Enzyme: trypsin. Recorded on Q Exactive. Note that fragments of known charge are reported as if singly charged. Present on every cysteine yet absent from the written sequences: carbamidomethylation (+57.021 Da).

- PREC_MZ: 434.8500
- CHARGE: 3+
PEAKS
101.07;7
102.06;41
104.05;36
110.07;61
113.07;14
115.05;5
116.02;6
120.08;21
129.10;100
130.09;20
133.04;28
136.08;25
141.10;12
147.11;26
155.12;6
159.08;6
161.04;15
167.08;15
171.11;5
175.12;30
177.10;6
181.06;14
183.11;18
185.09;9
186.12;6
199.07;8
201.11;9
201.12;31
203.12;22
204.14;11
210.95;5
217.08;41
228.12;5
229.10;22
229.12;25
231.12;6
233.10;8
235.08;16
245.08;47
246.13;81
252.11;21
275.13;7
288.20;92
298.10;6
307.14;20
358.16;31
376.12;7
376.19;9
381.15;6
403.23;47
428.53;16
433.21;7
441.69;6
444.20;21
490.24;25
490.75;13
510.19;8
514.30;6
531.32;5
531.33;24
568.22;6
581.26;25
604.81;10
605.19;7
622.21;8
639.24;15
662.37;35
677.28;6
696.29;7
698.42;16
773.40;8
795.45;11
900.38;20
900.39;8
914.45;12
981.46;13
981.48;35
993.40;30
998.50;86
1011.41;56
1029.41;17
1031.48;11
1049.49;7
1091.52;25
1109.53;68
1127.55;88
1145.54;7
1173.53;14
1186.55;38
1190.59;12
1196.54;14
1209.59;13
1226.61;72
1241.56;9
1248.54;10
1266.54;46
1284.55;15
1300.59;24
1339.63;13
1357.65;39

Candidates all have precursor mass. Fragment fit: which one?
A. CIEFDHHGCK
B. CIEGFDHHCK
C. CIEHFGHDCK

B.

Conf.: 99%
Ions assigned: Imm-E (102.06), Imm-H (110.07), Imm-F (120.08), y1-H2O (129.10), y1-NH3 (130.09), a1 (133.04), y1 (147.11), a2 (246.13), y2 (307.14), y7-H2O++ (441.69), y3 (444.20), y4 (581.26), y5 (696.29), y7 (900.38), y8-H2O (1011.41), y8 (1029.41)